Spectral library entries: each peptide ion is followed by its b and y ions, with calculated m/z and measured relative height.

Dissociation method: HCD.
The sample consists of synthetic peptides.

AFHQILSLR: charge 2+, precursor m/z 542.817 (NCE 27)
175.119 ... 4% = y1
219.113 ... 18% = b2
288.203 ... 7% = y2
356.172 ... 19% = b3
375.235 ... 8% = y3
433.764 ... 100% = y7^2
484.230 ... 11% = b4
488.319 ... 14% = y4
507.298 ... 14% = y8^2
597.314 ... 4% = b5
601.403 ... 24% = y5
710.398 ... 4% = b6
729.462 ... 38% = y6
866.521 ... 18% = y7

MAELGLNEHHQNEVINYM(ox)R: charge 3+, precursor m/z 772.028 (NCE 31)
175.119 ... 10% = y1
203.085 ... 100% = b2
332.127 ... 97% = b3
660.312 ... 14% = y10^2
712.345 ... 29% = y5
728.841 ... 14% = y11^2
752.336 ... 11% = b13^2
811.413 ... 12% = y6
850.384 ... 14% = y13^2
906.926 ... 14% = y14^2
935.437 ... 71% = y15^2
991.979 ... 46% = y16^2
1054.499 ... 15% = y8
1056.500 ... 15% = y17^2
1092.019 ... 14% = y18^2
1182.557 ... 15% = y9
1319.616 ... 14% = y10

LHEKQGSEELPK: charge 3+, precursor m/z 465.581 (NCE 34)
147.113 ... 27% = y1
244.166 ... 100% = y2
251.150 ... 62% = b2
347.188 ... 3% = b6^2
357.250 ... 11% = y3
380.193 ... 16% = b3
380.198 ... 16% = y7^2
390.704 ... 3% = b7^2
455.225 ... 7% = b8^2
486.292 ... 8% = y4
508.275 ... 11% = y9^2
508.288 ... 11% = b4
519.746 ... 40% = b9^2
572.796 ... 22% = y10^2
576.288 ... 12% = b10^2
615.335 ... 11% = y5
641.325 ... 29% = y11^2
702.367 ... 9% = y6
759.388 ... 28% = y7
780.400 ... 3% = b7
887.447 ... 10% = y8
909.442 ... 3% = b8
1015.542 ... 3% = y9
1038.485 ... 16% = b9

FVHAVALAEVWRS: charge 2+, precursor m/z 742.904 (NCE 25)
247.144 ... 5% = b2
262.151 ... 4% = y2
384.203 ... 47% = b3
455.240 ... 34% = b4
547.299 ... 7% = y4
554.309 ... 32% = b5
619.836 ... 100% = y11^2
625.346 ... 18% = b6
669.370 ... 10% = y12^2
676.341 ... 14% = y5
690.383 ... 14% = b12^2
738.430 ... 12% = b7
747.378 ... 25% = y6
809.467 ... 8% = b8
860.462 ... 23% = y7
931.500 ... 54% = y8
938.509 ... 5% = b9
1030.568 ... 35% = y9
1101.605 ... 40% = y10
1238.664 ... 10% = y11

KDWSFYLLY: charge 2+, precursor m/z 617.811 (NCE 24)
182.081 ... 52% = y1
244.129 ... 1% = b2
295.165 ... 42% = y2
408.249 ... 3% = y3
414.190 ... 4% = b6^2
430.208 ... 2% = b3
470.732 ... 17% = b7^2
517.241 ... 2% = b4
527.274 ... 11% = b8^2
571.313 ... 4% = y4
664.309 ... 7% = b5
718.381 ... 1% = y5
805.413 ... 1% = y6
827.372 ... 24% = b6
940.456 ... 100% = b7
991.492 ... 1% = y7
1053.540 ... 63% = b8

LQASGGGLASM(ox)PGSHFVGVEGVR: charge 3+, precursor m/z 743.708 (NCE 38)
175.119 ... 20% = y1
242.150 ... 94% = b2
274.187 ... 3% = y2
313.187 ... 20% = b3
331.209 ... 28% = y3
460.251 ... 13% = y4
500.272 ... 4% = y9^2
514.262 ... 6% = b6
543.788 ... 3% = y10^2
571.283 ... 2% = b7
572.299 ... 4% = y11^2
616.341 ... 41% = y6
620.825 ... 49% = y12^2
694.343 ... 7% = y13^2
715.410 ... 30% = y7
737.859 ... 5% = y14^2
755.405 ... 4% = b9
773.378 ... 5% = y15^2
862.478 ... 37% = y8
958.968 ... 3% = y20^2
999.537 ... 18% = y9
1086.569 ... 10% = y10
1143.591 ... 14% = y11
1240.643 ... 100% = y12
1474.711 ... 5% = y14
1545.748 ... 3% = y15

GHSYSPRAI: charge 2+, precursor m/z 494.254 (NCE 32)
132.102 ... 1% = y1
195.088 ... 65% = b2
203.139 ... 1% = y2
282.120 ... 12% = b3
359.240 ... 1% = y3
393.188 ... 1% = b7^2
428.707 ... 3% = b8^2
445.183 ... 1% = b4
456.293 ... 9% = y4
465.743 ... 7% = y8^2
532.215 ... 1% = b5
543.325 ... 14% = y5
706.388 ... 37% = y6
793.420 ... 100% = y7
856.406 ... 1% = b8